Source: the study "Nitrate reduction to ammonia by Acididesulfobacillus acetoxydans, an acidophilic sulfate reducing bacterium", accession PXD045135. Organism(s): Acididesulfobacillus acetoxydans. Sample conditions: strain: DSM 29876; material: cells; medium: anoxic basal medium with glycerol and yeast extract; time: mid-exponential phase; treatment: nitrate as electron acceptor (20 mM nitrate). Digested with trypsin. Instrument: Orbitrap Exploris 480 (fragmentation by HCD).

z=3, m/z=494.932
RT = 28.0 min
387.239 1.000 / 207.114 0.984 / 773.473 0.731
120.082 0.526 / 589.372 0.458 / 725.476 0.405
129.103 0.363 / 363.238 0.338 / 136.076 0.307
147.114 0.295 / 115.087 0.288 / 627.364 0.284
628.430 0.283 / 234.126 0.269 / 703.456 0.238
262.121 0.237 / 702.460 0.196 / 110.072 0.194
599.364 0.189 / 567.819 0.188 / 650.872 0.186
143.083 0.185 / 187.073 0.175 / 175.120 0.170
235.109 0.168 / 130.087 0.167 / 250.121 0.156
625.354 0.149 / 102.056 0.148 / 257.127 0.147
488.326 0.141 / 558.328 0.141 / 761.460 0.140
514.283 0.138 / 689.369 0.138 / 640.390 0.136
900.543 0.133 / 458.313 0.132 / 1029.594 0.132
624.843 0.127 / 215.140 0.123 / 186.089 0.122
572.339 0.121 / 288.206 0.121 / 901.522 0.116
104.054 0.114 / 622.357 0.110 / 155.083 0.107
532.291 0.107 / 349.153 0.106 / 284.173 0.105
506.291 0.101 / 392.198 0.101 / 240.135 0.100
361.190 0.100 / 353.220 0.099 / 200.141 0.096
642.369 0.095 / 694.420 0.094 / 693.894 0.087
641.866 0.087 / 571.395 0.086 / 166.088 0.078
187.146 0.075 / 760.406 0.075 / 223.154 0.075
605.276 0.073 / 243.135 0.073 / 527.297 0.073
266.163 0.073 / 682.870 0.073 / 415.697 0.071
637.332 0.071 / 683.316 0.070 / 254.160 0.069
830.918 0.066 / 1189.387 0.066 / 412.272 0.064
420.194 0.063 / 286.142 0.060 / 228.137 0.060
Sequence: SFNFVDPRPYIK
Certainty: very likely
Other possibilities: none
Explained intensity: 39%
Bonds covered: 4 of 11
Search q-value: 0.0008
Protein: Hdr-like menaquinol oxidoreductase iron-sulfur subunit 1 (DEACI_0675, A0A8S0XAK9)
Neutral mass: 1481.774 Da
Stretches of unproven order: S1-F2, F4-D6, P7-I11
Fragment matches:
- y6²⁺, 387.239
- a2, 207.114
- y6, 773.473
- F immonium, 120.082
- y1-H2O, 129.103
- Y immonium, 136.076
- y1, 147.114
- internal PRPYI, 627.364
- y9²⁺, 567.819
- b2, 235.109
- y1-NH3, 130.087
- internal PRPY, 514.283
- y11-H2O²⁺, 689.369
- y10²⁺, 624.843
- b3, 349.153
- internal NFV, 361.190
Probable second peptide in the scan: KNTLTMAPGLGLLR, charge 3, m/z 495.63; its peaks: y1 175.120, y2 288.206, y4 458.313, b5 558.328, y5 571.395, y7 725.476, b7 760.406